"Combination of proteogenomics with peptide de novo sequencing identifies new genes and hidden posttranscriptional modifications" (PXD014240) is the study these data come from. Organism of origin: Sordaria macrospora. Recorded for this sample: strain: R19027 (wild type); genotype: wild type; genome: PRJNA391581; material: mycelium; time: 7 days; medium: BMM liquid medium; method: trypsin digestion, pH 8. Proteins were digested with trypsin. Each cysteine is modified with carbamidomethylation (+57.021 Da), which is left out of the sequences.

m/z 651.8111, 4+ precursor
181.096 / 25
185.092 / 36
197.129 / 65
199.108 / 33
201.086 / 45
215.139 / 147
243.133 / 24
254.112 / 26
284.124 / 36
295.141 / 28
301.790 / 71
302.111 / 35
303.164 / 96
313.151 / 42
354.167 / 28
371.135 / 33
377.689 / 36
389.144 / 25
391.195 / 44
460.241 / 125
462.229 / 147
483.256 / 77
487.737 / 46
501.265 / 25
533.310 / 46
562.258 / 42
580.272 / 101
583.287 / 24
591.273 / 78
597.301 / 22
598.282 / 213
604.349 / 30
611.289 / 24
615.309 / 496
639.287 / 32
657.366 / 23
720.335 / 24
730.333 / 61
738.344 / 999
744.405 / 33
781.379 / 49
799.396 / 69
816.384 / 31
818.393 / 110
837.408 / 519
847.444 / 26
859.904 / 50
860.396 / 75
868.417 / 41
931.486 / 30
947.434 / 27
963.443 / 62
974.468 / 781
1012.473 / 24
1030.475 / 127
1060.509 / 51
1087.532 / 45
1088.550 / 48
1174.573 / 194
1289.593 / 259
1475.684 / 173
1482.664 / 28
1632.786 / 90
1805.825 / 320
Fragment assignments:
| m/z | ion |
|---|---|
| 391.195 | y3 +SER |
| 462.229 | y4 +A |
| 591.273 | y5 +E |
| 738.344 | y6 +F |
| 837.408 | y7 +V |
| 974.468 | y8 +H |
| 487.737 | y8 2+ |
| 1087.532 | y9 +I |
| 1174.573 | y10 +S |
| 1289.593 | y11 +D |
| 1475.684 | y12 +W |
| 816.384 | y14 2+ +GV |
| 859.904 | y15 2+ +S |
| 1805.825 | y16 +S |
| 303.164 | b3 +KSS |
| 501.265 | b5 +PT |
| 615.309 | b6 +N |
| 799.396 | b8 +PS |
| 1030.475 | b11 +SSG |
| 720.335 | y6-H2O |
| 199.108 | b2-NH3 |
| 483.256 | b5-H2O |
| 597.301 | b6-H2O |
| 598.282 | b6-NH3 |
| 781.379 | b8-H2O |
| 868.417 | b9-H2O |
| 1012.473 | b11-H2O |
| 185.092 | SP internal |
| 201.086 | EA internal |
| 295.141 | PTN-H2O internal |
| 302.111 | WD internal |
| 313.151 | PTN internal |
| 371.135 | WDS-H2O internal |
| 389.144 | WDS internal |
Candidate: KSSPTNPSSSGVWDSIHVFEASER, confident
PTMs: none; Elemental formula: C112H170N32O40; Calculated mass: 2603.2252 Da; Matched intensity: 77%; Bonds covered: 17 of 23; Source protein: F-actin-capping protein subunit beta (SMACR_05175, A0A8S8ZTX3); Species: Sordaria macrospora; Observed mass: 2603.215 Da; Order not shown by the fragments: K1-S3, P4-T5, P7-S8, S22-R24